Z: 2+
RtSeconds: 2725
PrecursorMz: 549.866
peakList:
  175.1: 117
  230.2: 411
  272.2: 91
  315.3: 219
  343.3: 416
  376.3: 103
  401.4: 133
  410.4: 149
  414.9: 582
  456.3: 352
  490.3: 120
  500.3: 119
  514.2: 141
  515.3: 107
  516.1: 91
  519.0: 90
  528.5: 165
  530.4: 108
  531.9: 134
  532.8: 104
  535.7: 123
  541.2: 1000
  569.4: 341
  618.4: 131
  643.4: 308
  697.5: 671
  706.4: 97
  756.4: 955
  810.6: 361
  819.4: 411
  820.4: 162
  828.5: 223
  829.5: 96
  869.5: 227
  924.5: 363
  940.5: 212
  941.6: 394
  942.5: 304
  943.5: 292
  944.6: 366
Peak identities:
175.1 → y1
272.2 → y2-NH3
315.3 → a1
343.3 → b1
456.3 → b2
530.4 → y4
541.2 → p-H2O^2
569.4 → b3
643.4 → y5
697.5 → b4
756.4 → y6
810.6 → b5
924.5 → b6
Interpretation: [TMT6plex]-IILQLNR (probable) or [TMT6plex]-LLLQLNR (outside chance)
Modifications: a TMT 6/10/11-plex tag on the N-terminus | Molecular formula: C47[13C]4H92N13[15N]O12 | Calculated monoisotopic mass: 1097.7124 Da | Intensity explained: 49%

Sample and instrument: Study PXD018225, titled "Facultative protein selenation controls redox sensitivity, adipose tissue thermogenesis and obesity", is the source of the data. Sample from Mus musculus. The enzyme used for digestion was trypsin. For these measurements the instrument was LTQ Orbitrap Velos and fragmentation was done by CID. MS2 resolution: low (0.5 m/z tolerance).